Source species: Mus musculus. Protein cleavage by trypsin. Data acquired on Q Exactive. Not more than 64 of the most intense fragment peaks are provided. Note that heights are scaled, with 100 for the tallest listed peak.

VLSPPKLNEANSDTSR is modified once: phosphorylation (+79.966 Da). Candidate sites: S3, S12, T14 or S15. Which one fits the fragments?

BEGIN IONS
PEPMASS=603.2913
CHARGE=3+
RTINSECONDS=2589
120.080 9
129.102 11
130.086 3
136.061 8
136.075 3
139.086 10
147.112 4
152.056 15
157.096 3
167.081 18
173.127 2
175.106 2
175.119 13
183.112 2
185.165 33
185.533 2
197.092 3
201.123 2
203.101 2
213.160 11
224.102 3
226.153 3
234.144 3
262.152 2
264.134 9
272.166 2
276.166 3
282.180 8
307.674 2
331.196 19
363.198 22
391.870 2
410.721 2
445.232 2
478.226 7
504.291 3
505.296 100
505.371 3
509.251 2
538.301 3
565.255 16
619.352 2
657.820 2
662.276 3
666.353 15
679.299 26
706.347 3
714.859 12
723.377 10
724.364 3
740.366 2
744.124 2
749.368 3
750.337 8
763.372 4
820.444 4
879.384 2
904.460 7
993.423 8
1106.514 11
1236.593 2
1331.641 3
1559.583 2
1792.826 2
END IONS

What is seen for y5 at 565.255, y6 at 679.299 and y13(2+) at 714.859 fits S3 and does not fit S12. On the basis of y3 at 363.198, y5 at 565.255 and y6 at 679.299, the site that fits is S3, not T14. S3, not S15, is consistent with y3 at 363.198, y5 at 565.255 and y6 at 679.299. S3 carries the modification: VLS[+79.9663]PPKLNEANSDTSR.

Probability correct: 99%
Fragment ions:
175.119  y1 +R
262.152  y2 +S
363.198  y3 +T
478.226  y4 +D
565.255  y5 +S
679.299  y6 +N
750.337  y7 +A
879.384  y8 +E
993.423  y9 +N
1106.514  y10 +L
1331.641  y12 +PK
714.859  y13(2+) +P
213.160  b2 +VL
662.276  y6-NH3
657.820  y12-NH3(2+)
706.347  y13-NH3(2+)
749.368  y14-H3PO4(2+)
282.180  b3-H3PO4
185.165  a2